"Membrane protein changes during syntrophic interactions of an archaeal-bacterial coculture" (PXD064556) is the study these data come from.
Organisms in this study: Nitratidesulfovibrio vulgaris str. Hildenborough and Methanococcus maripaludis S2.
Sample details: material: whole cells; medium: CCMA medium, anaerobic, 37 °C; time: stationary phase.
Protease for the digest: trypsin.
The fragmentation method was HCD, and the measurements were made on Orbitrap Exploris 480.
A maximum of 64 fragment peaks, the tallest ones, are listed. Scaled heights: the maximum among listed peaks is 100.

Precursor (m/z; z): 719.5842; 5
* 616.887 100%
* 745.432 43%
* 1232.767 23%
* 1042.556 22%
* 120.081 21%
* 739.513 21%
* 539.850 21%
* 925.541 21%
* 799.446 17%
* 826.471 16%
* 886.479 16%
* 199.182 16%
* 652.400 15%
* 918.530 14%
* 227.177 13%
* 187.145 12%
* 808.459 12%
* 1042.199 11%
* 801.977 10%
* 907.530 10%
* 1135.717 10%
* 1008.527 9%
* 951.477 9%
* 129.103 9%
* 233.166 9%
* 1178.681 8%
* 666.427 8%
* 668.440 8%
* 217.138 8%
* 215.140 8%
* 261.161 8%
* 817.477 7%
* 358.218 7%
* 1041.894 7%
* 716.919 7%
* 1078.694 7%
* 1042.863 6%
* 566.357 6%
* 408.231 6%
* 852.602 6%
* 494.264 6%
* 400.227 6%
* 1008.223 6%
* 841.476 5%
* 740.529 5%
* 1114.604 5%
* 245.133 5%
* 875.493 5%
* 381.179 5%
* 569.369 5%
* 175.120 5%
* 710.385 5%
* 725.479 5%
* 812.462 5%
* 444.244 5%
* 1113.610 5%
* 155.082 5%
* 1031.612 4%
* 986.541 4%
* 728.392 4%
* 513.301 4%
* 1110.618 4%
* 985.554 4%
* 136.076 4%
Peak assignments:
- 175.12: y1 +R
- 566.36: y9²⁺
- 1232.77: y10 +T
- 616.89: y10²⁺
- 652.40: y11²⁺ +A
- 716.92: y12²⁺ +E
- 745.43: y13²⁺ +G
- 801.98: y14²⁺ +L
- 875.49: y15²⁺ +F
- 1110.62: y19²⁺
- 951.48: y25³⁺
- 227.18: b2 +II
- 358.22: b3 +M
- 199.18: a2
- 187.15: int LT-CO
- 215.14: int LT
- 217.14: int IM-CO
- 233.17: int FL-CO
- 245.13: int IM
- 261.16: int FL
- 408.23: int FFL
- 120.08: immonium F
- 136.08: immonium Y
Putative peptide: IIMLTGLDDSSEVHDAFFLGEATSYIVKPIRR [very likely]
Modified residues: none
Formula: C162H257N41O49S
Bonds covered: 12 of 31
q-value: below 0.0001
Taxon: Nitratidesulfovibrio vulgaris
Probably mixed in: EQKIDLVVPGPELPLVLGLK/3 at m/z 719.77, with y7 739.51, b7 826.47, y8 852.60, b8 925.54, y10 1078.69, y11 1135.72